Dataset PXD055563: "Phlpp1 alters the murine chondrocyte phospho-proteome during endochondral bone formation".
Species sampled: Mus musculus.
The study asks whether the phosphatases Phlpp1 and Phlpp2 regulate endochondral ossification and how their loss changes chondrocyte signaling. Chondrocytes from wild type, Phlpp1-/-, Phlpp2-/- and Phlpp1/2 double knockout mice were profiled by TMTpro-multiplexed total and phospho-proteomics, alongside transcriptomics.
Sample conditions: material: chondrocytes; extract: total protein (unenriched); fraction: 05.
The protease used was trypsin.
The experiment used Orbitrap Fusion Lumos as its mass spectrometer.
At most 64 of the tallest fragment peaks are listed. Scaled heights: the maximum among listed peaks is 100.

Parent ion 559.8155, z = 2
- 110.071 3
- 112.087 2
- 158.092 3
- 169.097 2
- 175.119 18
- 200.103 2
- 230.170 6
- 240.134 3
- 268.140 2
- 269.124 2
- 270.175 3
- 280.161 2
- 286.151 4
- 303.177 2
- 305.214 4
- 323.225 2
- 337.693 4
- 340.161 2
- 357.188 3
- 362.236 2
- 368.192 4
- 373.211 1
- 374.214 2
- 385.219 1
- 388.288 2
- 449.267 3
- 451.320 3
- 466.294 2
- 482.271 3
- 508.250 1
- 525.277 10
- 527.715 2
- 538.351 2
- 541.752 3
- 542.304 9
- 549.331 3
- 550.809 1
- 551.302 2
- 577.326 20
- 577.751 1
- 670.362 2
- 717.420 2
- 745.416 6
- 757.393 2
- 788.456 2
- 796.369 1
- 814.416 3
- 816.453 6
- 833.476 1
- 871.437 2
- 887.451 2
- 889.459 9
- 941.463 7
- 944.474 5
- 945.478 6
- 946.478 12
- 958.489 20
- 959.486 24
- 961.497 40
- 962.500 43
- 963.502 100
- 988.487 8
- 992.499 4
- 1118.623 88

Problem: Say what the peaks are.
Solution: 175.119 [y1 +R]; 303.177 [y2 +Q]; 374.214 [y3 +A]; 542.304 [y5 +PA]; 670.362 [y6 +Q]; 757.393 [y7 +S]; 362.236 [b1 +[TMTpro]-G]; 449.267 [b2 +S]; 577.326 [b3 +Q]; 745.416 [b5 +PA]; 816.453 [b6 +A]; 158.092 [y1-NH3]; 286.151 [y2-NH3]; 357.188 [y3-NH3]; 525.277 [y5-NH3]; 549.331 [a3]; 717.420 [a5]; 788.456 [a6]; 550.809 [p-H2O++]; 551.302 [p-NH3++]; 1118.623 [p]; 112.087 [imm. R-NH3]; 305.214 [whole tag]

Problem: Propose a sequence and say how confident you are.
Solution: [TMTpro]-GSQPAAQR
Match probability: 0.99

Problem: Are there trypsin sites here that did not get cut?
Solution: No.

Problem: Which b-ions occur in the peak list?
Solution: b1, b2, b3, b5 and b6.

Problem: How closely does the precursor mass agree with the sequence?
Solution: The error is 0.0 ppm, given a calculated m/z of 559.8155.